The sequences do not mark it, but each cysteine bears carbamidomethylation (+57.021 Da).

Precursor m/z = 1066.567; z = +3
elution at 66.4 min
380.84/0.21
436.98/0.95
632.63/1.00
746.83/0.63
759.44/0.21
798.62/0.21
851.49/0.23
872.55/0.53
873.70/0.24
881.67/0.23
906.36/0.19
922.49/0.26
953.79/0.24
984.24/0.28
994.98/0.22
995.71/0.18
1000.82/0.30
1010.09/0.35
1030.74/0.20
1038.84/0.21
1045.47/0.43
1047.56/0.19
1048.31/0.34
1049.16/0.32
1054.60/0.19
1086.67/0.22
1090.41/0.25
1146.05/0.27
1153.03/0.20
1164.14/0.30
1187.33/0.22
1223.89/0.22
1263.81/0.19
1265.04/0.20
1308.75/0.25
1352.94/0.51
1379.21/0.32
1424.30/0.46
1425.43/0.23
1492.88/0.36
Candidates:
1. QSHAASATAAKINPQDDLDYLDIPAFLRR, 0.45
2. QSHAASATAAKLNPQDDLDYLDIPAFLRR, 0.45
I/L variants: identical fragment masses.
Neutral mass: 3196.679 Da
Annotated peaks, assuming the first:
- y7++, 436.98
- y10++, 632.63
- y12++, 746.83
- y6+, 759.44
- y7+, 872.55
- y7+ isotope, 873.70
- y27+++, 994.98
- y20++, 1187.33
- y10+, 1263.81
- y23++, 1308.75

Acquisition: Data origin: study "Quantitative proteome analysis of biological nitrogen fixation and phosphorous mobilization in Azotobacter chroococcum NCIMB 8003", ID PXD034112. Sample details: organism: Azotobacter chroococcum; strain: NCIMB 8003; material: cells. Enzyme: trypsin. Acquired on Orbitrap Fusion with CID. The fragment scans are low resolution (about ±0.5 m/z).